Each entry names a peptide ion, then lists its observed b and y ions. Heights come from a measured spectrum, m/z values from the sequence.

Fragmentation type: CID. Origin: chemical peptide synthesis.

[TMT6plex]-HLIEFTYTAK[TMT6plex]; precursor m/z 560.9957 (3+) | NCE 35
274.684   4 (y3++); 356.216   9 (y4++)
361.724   8 (b4++); 376.276   77 (y1+)
406.739   3 (y5++); 435.258   20 (b5++)
447.313   70 (y2+); 480.313   4 (b2+)
485.782   48 (b6++); 544.795   16 (y7++)
548.361   68 (y3+); 567.313   8 (b7++)
593.397   6 (b3+); 617.837   100 (b8++)
653.356   36 (b9++); 711.424   20 (y4+)
722.440   6 (b4+); 812.472   5 (y5+)
869.508   5 (b5+); 970.556   8 (b6+)
1133.619   2 (b7+)

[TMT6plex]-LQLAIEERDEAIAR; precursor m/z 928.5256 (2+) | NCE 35
343.254   7 (b1+); 359.240   4 (y3+)
430.277   19 (y4+); 471.313   9 (b2+)
559.320   62 (y5+); 584.397   9 (b3+)
601.312   2 (y10++); 636.831   3 (y11++)
649.369   8 (b9++); 655.434   16 (b4+)
674.347   21 (y6+); 693.373   2 (y12++)
713.891   5 (b10++); 749.409   3 (b11++)
757.402   3 (y13++); 768.518   13 (b5+)
805.951   10 (b12++); 830.448   14 (y7+)
841.470   20 (b13++); 897.561   100 (b6+)
959.490   13 (y8+); 1026.603   22 (b7+)
1088.533   2 (y9+); 1182.704   10 (b8+)
1201.617   2 (y10+); 1272.654   1 (y11+)
1297.731   80 (b9+); 1385.738   2 (y12+)
1426.774   22 (b10+); 1497.811   7 (b11+)
1513.797   3 (y13+); 1610.895   4 (b12+)
1681.932   21 (b13+)

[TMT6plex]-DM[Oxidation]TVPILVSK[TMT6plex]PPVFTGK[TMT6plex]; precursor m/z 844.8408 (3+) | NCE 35
376.276   5 (y1+); 487.797   32 (y7++)
534.345   5 (y3+); 593.280   5 (b3+)
666.426   11 (y8++); 681.413   16 (y4+)
692.349   21 (b4+); 709.942   21 (y9++)
759.476   16 (y10++); 779.968   74 (b10++)
780.482   53 (y5+); 816.018   16 (y11++)
828.494   5 (b11++); 877.534   11 (y6+)
902.485   5 (b6+); 921.087   32 (y13++)
926.555   11 (b13++); 970.621   11 (y14++)
974.587   100 (y7+); 1050.613   5 (b15++)
1114.638   5 (b8+)

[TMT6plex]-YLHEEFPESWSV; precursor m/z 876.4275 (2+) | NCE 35
391.198   2 (y3+); 393.234   2 (b1+)
478.230   2 (y4+); 506.318   5 (b2+)
524.769   12 (b6++); 573.295   6 (b7++)
623.772   4 (y10++); 637.816   32 (b8++)
643.377   10 (b3+); 681.332   38 (b9++)
704.325   51 (y6+); 772.419   11 (b4+)
774.372   25 (b10++); 817.888   29 (b11++)
851.393   16 (y7+); 901.462   27 (b5+)
980.436   2 (y8+); 1048.530   100 (b6+)
1109.479   2 (y9+); 1145.583   2 (b7+)
1246.537   3 (y10+); 1274.625   14 (b8+)
1359.622   1 (y11+); 1361.657   8 (b9+)

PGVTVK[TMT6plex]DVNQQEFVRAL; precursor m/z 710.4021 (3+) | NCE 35
229.658   25 (y4++); 254.150   10 (b3+)
355.198   8 (b4+); 359.240   22 (y3+)
406.266   30 (b6++); 431.743   10 (y7++)
458.309   18 (y4+); 463.779   70 (b7++)
495.772   7 (y8++); 513.313   23 (b8++)
552.793   5 (y9++); 570.335   27 (b9++)
602.328   12 (y10++); 605.377   47 (y5+)
634.364   28 (b10++); 698.393   45 (b11++)
734.420   45 (y6+); 762.915   18 (b12++)
811.524   15 (b6+); 836.449   23 (b13++)
838.470   83 (y12++); 862.478   53 (y7+)
885.983   15 (b14++); 888.004   62 (y13++)
926.551   18 (b7+); 938.528   100 (y14++)
964.034   2 (b15++); 988.062   62 (y15++)
990.537   40 (y8+); 999.552   10 (b16++)
1016.573   32 (y16++); 1025.619   12 (b8+)
1104.580   92 (y9+); 1139.662   8 (b9+)
1203.648   30 (y10+); 1318.675   10 (y11+)

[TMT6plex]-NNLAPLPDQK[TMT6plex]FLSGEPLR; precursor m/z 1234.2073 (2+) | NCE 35
385.256   5 (y3+); 458.256   18 (b2+)
514.298   3 (y4+); 571.320   38 (y5+)
642.377   62 (b4+); 658.352   8 (y6+)
702.414   12 (y10++); 739.430   6 (b5+)
771.436   7 (y7+); 808.454   7 (y12++)
848.993   2 (b11++); 852.514   26 (b6+)
864.996   1 (y13++); 905.535   4 (b12++)
913.522   26 (y14++); 918.504   6 (y8+)
949.567   17 (b7+); 1005.583   5 (y16++)
1042.083   9 (b15++); 1062.604   6 (y17++)
1064.594   84 (b8+); 1147.151   9 (b17++)
1192.652   4 (b9+); 1275.762   5 (y9+)
1403.821   93 (y10+); 1518.848   3 (y11+)
1549.910   4 (b10+); 1615.901   50 (y12+)
1696.979   3 (b11+); 1728.985   6 (y13+)
1810.063   8 (b12+); 1826.037   100 (y14+)
1897.074   22 (y15+); 1954.116   3 (b14+)

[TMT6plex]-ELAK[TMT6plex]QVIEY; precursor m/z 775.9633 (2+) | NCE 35
359.213   8 (b1+); 450.800   8 (b4++)
472.297   6 (b2+); 514.829   38 (b5++)
543.334   6 (b3+); 564.363   98 (b6++)
620.905   91 (b7++); 685.426   100 (b8++)
900.592   4 (b4+); 1008.593   6 (y6+)
1028.651   3 (b5+); 1079.630   6 (y7+)
1127.719   3 (b6+); 1192.714   9 (y8+)
1240.803   2 (b7+)

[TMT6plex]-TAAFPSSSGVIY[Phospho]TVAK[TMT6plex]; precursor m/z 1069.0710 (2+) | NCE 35
331.218   9 (b1+); 376.276   20 (y1+)
402.255   26 (b2+); 447.313   16 (y2+)
473.292   64 (b3+); 546.381   8 (y3+)
620.361   100 (b4+); 647.429   13 (y4+)
717.413   3 (b5+); 759.394   3 (y12++)
804.445   11 (b6+); 832.929   4 (y13++)
890.459   19 (y5+); 891.477   16 (b7+)
978.509   13 (b8+); 1003.543   20 (y6+)
1035.531   16 (b9+); 1102.611   6 (y7+)
1134.599   16 (b10+); 1159.633   20 (y8+)
1246.665   14 (y9+); 1247.683   22 (b11+)
1333.697   14 (y10+); 1420.729   27 (y11+)
1490.713   6 (b12+); 1517.781   99 (y12+)
1591.761   2 (b13+); 1664.850   15 (y13+)
1690.829   6 (b14+); 1735.887   10 (y14+)
1761.866   12 (b15+); 1806.924   4 (y15+)

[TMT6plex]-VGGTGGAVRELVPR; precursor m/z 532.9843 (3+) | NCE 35
175.119   11 (y1+); 272.172   24 (y2+)
329.239   19 (b1+); 371.240   14 (y3+)
385.238   3 (y6++); 386.260   5 (b2+)
434.772   5 (y7++); 443.282   3 (b3+)
470.290   3 (y8++); 484.324   36 (y4+)
492.793   32 (b9++); 498.801   2 (y9++)
544.329   8 (b4+); 557.314   43 (b10++)
577.836   2 (y11++); 601.351   5 (b5+)
606.346   6 (y12++); 613.367   84 (y5+)
634.857   87 (y13++); 658.372   25 (b6+)
663.391   100 (b12++); 711.917   24 (b13++)
729.409   35 (b7+); 769.468   2 (y6+)
828.478   11 (b8+)

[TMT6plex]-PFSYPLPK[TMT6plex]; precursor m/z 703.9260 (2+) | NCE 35
376.276   15 (y1+); 473.328   100 (y2+)
474.291   38 (b2+); 561.323   39 (b3+)
586.413   6 (y3+); 683.465   96 (y4+)
724.387   57 (b4+); 821.440   6 (b5+)
846.529   20 (y5+); 933.561   18 (y6+)
934.524   46 (b6+); 1031.576   1 (b7+)
1080.629   5 (y7+)

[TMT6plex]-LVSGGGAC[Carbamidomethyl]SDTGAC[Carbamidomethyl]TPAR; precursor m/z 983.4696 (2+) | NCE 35
343.254   22 (b1+); 442.323   22 (b2+)
444.257   4 (y4+); 529.355   12 (b3+)
586.376   5 (b4+); 604.287   4 (y5+)
643.398   6 (b5+); 675.324   3 (y6+)
700.419   8 (b6+); 732.346   8 (y7+)
771.456   12 (b7+); 812.346   1 (y17++)
833.393   100 (y8+); 931.487   9 (b8+)
948.420   5 (y9+); 1018.519   4 (b9+)
1035.452   9 (y10+); 1133.546   76 (b10+)
1195.483   9 (y11+); 1234.594   5 (b11+)
1266.520   5 (y12+); 1291.615   3 (b12+)
1323.542   8 (y13+); 1362.652   7 (b13+)
1380.563   10 (y14+); 1437.585   18 (y15+)
1522.683   5 (b14+); 1524.617   41 (y16+)
1623.685   34 (y17+); 1791.820   6 (b17+)